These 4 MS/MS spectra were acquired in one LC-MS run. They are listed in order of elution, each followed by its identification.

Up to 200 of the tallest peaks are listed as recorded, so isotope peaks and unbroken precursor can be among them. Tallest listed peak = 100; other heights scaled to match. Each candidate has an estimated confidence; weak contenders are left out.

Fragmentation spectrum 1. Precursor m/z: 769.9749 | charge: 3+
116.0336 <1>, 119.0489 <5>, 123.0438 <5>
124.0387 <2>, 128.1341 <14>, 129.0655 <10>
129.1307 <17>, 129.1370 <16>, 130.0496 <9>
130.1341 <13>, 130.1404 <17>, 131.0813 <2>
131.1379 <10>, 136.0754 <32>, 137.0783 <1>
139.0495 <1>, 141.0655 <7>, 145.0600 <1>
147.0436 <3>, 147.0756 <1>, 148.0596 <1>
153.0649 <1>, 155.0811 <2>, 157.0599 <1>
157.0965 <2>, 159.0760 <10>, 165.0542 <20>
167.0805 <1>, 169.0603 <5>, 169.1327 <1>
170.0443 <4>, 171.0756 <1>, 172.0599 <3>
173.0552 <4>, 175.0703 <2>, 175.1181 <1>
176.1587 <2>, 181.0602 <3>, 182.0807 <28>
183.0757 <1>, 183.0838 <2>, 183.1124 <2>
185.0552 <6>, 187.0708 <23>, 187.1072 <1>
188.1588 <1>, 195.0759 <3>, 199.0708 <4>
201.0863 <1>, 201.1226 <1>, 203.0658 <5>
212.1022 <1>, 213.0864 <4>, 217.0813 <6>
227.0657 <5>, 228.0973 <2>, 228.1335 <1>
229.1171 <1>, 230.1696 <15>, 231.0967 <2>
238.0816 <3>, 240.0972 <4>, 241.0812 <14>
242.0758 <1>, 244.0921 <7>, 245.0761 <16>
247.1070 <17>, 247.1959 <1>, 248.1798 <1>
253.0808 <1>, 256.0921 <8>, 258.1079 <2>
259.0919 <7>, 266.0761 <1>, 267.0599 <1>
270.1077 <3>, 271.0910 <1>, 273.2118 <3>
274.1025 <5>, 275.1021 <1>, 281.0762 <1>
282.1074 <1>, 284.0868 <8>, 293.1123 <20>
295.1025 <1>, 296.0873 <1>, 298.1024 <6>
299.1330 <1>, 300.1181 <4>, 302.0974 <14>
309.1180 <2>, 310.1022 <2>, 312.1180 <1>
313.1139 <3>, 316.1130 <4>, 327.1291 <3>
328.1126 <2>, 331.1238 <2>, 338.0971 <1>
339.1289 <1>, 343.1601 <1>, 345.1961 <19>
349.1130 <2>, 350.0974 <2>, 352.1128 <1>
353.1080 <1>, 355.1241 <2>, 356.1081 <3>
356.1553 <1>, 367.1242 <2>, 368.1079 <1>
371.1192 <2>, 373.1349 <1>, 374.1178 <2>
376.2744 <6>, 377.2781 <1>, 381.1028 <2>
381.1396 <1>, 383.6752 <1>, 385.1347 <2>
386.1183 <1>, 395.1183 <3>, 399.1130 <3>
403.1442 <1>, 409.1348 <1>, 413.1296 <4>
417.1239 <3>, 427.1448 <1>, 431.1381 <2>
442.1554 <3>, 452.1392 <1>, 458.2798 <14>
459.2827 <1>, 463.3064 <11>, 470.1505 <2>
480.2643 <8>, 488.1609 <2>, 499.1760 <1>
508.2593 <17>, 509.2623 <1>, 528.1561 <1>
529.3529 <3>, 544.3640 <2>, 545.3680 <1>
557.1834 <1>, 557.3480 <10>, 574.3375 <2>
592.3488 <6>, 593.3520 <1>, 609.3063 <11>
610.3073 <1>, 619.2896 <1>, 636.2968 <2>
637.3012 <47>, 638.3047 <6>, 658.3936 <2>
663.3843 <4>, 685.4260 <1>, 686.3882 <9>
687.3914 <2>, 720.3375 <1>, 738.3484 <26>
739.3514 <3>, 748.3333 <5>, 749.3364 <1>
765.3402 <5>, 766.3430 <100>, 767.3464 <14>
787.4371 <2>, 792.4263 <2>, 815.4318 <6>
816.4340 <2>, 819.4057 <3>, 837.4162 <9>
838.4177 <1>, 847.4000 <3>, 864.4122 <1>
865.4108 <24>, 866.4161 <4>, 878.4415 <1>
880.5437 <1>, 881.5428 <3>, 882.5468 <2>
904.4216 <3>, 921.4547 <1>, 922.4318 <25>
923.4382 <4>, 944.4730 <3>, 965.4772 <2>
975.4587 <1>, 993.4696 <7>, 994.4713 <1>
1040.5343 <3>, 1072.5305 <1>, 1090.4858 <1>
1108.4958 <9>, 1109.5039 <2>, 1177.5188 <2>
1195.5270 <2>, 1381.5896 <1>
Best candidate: [TMT6plex]-DYEEVGADSADGEDEGEEY (firm, 99%)
Modified residues: a TMT 6/10/11-plex tag on the N-terminus | Matched intensity: 69% | Cleavages seen: 11 of 18
Identified fragments: 128.13: reporter ion; 129.07: internal GA; 129.13: reporter ion; 129.14: reporter ion; 130.13: reporter ion; 130.14: reporter ion; 131.08: internal SA-28; 131.14: reporter ion; 136.08: imm. Y; 137.08: imm. Y iso1; 141.07: internal SA-18; 145.06: internal DG-28; 157.10: internal VG; 159.08: internal SA; 173.06: internal DG; 175.07: internal DS-28; 182.08: y1; 183.08: y1 iso1; 185.06: internal DS-18; 187.07: internal AD; 201.12: internal EV-28; 203.07: internal DS; 217.08: internal ED-28; 227.07: internal ED-18; 228.13: internal VGA; 229.12: internal EV; 230.17: whole tag; 231.10: internal EE-28; 241.08: internal EE-18; 244.09: internal GAD; 245.08: internal ED; 256.09: internal ADS-18; 259.09: internal EE; 274.10: internal ADS; 284.09: internal DGE-18; 293.11: y2-18; 298.10: internal EGE-18; 302.10: internal DGE; 316.11: internal EGE; 331.12: internal GADS; 343.16: internal VGAD; 345.20: b1; 356.11: internal EDE-18; 373.13: internal ADGE; 374.12: internal EDE; 417.12: internal DGED; 431.14: internal GEDE; 480.26: a2; 508.26: b2; 509.26: b2 iso1; 609.31: a3; 610.31: a3 iso1; 619.29: b3-18; 637.30: b3; 638.30: b3 iso1; 738.35: a4; 739.35: a4 iso1; 748.33: b4-18; 749.34: b4-18 iso1; 766.34: b4; 767.35: b4 iso1; 837.42: a5; 838.42: a5 iso1; 847.40: b5-18; 865.41: b5; 866.42: b5 iso1; 904.42: b6-18; 922.43: b6; 923.44: b6 iso1; 965.48: a7; 975.46: b7-18; 993.47: b7; 994.47: b7 iso1; 1090.49: b8-18; 1108.50: b8; 1109.50: b8 iso1; 1177.52: b9-18; 1195.53: b9; 1381.59: b11

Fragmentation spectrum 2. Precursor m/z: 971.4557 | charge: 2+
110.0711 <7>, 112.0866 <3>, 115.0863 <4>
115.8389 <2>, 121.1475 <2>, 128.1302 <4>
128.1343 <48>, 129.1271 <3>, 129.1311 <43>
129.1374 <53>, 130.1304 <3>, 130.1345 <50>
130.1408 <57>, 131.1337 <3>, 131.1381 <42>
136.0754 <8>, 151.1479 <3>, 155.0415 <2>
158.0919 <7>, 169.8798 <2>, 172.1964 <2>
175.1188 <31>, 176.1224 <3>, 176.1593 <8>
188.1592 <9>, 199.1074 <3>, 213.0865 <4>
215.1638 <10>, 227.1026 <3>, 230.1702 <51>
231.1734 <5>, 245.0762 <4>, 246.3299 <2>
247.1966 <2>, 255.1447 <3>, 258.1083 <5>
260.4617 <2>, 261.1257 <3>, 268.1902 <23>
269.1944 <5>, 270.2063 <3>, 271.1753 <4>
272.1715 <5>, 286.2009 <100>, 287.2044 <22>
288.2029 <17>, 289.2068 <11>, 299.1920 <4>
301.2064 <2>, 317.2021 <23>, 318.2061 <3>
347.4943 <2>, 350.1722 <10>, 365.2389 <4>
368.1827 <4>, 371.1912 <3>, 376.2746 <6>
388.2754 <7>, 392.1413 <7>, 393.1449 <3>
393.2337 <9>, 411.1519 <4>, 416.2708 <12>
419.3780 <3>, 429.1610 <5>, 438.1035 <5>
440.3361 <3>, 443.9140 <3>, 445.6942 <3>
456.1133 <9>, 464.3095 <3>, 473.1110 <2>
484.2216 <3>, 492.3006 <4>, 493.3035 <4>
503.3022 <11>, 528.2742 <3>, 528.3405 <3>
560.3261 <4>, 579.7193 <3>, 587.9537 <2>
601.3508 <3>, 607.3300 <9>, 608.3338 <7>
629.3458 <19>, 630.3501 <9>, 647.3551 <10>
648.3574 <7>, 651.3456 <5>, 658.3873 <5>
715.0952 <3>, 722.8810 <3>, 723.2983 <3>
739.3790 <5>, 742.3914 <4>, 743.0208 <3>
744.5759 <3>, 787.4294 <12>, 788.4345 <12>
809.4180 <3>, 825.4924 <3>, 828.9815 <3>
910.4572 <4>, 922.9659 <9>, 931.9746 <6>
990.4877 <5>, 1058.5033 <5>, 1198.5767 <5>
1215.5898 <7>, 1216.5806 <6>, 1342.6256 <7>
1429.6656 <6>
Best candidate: [TMT6plex]-SVSGS[Phospho]PESDELQELR (good, 85%); or [TMT6plex]-SVSGSPES[Phospho]DELQELR (speculative, 15%)
Modified residues: a TMT 6/10/11-plex tag on the N-terminus and phosphorylation on S5 | Matched intensity: 53% | Cleavages seen: 9 of 14
Identified fragments, taking the likeliest candidate: 112.09: imm. R-17; 128.13: reporter ion; 128.13: reporter ion; 129.13: reporter ion; 129.13: reporter ion; 129.14: reporter ion; 130.13: reporter ion; 130.13: reporter ion; 130.14: reporter ion; 131.13: reporter ion; 131.14: reporter ion; 158.09: y1-17; 175.12: y1; 176.12: y1 iso1; 230.17: whole tag; 231.17: whole tag iso1; 271.18: y2-17; 288.20: y2; 317.20: b1; 318.21: b1 iso1; 371.19: internal ELQ; 388.28: a2; 416.27: b2; 429.16: internal PESD; 503.30: b3; 528.27: y4-17; 560.33: b4; 629.35: b5-98; 630.35: b5-98 iso1; 658.39: y5; 787.43: y6; 788.43: y6 iso1; 1215.59: y10

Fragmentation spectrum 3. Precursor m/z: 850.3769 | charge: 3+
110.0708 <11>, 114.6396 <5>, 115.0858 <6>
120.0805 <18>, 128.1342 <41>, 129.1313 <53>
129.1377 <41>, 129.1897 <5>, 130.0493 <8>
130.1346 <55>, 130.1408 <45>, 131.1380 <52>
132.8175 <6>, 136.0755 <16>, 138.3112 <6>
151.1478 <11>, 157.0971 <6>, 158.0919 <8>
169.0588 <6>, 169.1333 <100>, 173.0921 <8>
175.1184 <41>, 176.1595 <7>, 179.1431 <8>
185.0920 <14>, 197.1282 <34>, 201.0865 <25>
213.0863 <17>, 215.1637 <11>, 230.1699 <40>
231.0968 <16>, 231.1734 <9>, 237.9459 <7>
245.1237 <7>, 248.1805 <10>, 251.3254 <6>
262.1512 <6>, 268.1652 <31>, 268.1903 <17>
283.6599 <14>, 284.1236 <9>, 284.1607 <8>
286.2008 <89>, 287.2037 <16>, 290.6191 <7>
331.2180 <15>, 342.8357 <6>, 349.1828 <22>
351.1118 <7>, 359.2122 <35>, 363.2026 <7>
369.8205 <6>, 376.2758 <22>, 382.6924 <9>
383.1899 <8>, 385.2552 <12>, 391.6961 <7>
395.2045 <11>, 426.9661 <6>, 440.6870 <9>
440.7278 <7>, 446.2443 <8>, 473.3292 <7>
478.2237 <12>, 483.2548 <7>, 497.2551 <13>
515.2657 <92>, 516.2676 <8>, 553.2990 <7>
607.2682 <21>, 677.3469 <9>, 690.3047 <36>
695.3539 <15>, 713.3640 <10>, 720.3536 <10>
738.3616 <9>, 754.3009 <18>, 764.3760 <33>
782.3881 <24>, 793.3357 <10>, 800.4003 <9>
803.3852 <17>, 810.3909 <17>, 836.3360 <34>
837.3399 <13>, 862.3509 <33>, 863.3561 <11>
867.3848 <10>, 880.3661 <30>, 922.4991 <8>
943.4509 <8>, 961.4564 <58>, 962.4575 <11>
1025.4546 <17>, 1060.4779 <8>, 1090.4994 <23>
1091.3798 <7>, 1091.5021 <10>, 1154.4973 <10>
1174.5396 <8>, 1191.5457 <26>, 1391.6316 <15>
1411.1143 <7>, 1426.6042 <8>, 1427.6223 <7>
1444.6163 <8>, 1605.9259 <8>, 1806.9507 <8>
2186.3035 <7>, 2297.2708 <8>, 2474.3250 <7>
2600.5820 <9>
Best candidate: [TMT6plex]-ESS[Phospho]PTSPVAETEGTIM[Oxidation]EESSR (good, 95%)
Modified residues: a TMT 6/10/11-plex tag on the N-terminus, phosphorylation on S3 and oxidation on M16 | Matched intensity: 50% | Cleavages seen: 11 of 20
Identified fragments: 128.13: reporter ion; 129.13: reporter ion; 129.14: reporter ion; 130.13: reporter ion; 130.14: reporter ion; 131.14: reporter ion; 158.09: y1-17; 175.12: y1; 230.17: whole tag; 231.17: whole tag iso1; 245.12: y2-17; 262.15: y2; 268.17: internal PVA; 284.16: internal SPV; 331.22: a1; 349.18: y3; 359.21: b1; 383.19: internal PTSP; 446.24: b2; 478.22: y4; 515.27: b3-98; 516.27: b3-98 iso1; 553.30: internal PTSPVA; 607.27: y5; 690.30: y6-64; 713.36: b5-98; 754.30: y6; 793.34: b5-18; 800.40: b6-98; 803.39: y7-64; 867.38: y7; 880.37: b6-18; 961.46: y9-64; 962.46: y9-64 iso1; 1025.45: y9; 1090.50: y10-64; 1091.50: y10-64 iso1; 1154.50: y10; 1191.55: y11-64; 1391.63: y13-64

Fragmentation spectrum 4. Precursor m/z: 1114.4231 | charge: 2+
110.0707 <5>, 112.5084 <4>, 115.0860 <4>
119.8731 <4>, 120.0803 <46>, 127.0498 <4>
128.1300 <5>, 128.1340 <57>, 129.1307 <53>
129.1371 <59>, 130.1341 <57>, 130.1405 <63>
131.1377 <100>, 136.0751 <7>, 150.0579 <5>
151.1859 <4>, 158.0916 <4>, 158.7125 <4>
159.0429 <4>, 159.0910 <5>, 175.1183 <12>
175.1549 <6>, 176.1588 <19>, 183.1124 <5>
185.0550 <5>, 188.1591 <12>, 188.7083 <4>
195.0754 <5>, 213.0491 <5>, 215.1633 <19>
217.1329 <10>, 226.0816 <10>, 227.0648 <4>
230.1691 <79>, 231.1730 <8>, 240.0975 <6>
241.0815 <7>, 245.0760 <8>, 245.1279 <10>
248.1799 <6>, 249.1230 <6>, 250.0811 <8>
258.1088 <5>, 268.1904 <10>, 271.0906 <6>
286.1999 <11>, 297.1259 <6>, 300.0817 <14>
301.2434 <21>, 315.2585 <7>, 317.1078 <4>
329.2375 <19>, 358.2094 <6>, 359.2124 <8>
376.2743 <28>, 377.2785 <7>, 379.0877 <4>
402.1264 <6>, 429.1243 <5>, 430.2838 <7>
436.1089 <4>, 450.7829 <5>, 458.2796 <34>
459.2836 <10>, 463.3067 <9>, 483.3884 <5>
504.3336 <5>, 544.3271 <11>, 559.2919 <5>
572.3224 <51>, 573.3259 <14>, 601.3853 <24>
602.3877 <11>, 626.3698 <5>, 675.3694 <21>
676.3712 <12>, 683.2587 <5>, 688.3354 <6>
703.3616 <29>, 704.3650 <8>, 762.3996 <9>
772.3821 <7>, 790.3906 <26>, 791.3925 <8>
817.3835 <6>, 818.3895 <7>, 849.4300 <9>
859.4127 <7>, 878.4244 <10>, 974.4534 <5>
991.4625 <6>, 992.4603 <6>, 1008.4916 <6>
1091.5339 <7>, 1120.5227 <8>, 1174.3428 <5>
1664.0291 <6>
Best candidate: [TMT6plex]-VENMSSNQDGNDS[Phospho]DEFM (good, 95%)
Modified residues: a TMT 6/10/11-plex tag on the N-terminus and phosphorylation on S13 | Matched intensity: 64% | Cleavages seen: 8 of 16
Identified fragments: 120.08: imm. F; 128.13: reporter ion; 128.13: reporter ion; 129.13: reporter ion; 129.14: reporter ion; 130.13: reporter ion; 130.14: reporter ion; 131.14: reporter ion; 150.06: y1; 230.17: whole tag; 231.17: whole tag iso1; 297.13: y2; 301.24: a1; 329.24: b1; 402.13: internal DGND; 430.28: a2; 458.28: b2; 459.28: b2 iso1; 544.33: a3; 572.32: b3; 573.33: b3 iso1; 675.37: a4; 676.37: a4 iso1; 703.36: b4; 704.37: b4 iso1; 762.40: a5; 772.38: b5-18; 790.39: b5; 791.39: b5 iso1; 859.41: b6-18; 991.46: b7; 992.46: b7 iso1

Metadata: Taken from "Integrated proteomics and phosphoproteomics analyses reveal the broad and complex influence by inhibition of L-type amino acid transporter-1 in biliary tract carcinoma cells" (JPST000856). Sample species: Homo sapiens. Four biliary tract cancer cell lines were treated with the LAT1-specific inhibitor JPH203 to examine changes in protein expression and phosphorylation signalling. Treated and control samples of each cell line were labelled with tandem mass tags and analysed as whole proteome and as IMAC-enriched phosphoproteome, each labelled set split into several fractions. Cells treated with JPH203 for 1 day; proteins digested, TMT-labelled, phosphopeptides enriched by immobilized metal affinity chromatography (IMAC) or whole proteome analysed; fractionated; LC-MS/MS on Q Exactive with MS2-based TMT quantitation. For digestion, trypsin was used. Instrument used: Q Exactive.